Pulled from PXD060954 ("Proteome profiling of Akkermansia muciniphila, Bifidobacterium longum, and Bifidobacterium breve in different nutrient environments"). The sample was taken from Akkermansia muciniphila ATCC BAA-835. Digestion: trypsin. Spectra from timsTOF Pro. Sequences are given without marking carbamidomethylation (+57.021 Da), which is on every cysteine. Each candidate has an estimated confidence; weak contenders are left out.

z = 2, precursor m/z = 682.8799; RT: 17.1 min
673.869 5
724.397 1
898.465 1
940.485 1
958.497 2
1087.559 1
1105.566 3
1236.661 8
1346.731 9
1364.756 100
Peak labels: 898.465 -> y7 | 1236.661 -> y10 +PLQ | 724.397 -> b6 | 958.497 -> b8 +FS | 1105.566 -> b9 +F | 940.485 -> b8-H2O | 1087.559 -> b9-H2O | 673.869 -> parent-H2O++ | 1364.756 -> parent
Peptide call: KPLQEQFSFIK
Conf.: near certain
Modified residues: none; Molecular formula: C65H101N15O17; Monoisotopic mass: 1363.7500 Da; Explained intensity: 93%; Cleavages seen: 5 of 10; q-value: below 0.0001; From protein: Uncharacterized protein (Amuc_0229, B2UMC3); Location: 51-61; Taxon: Akkermansia muciniphila; Stretches of unproven order: P2-Q4, E5-Q6, F7-S8, I10-K11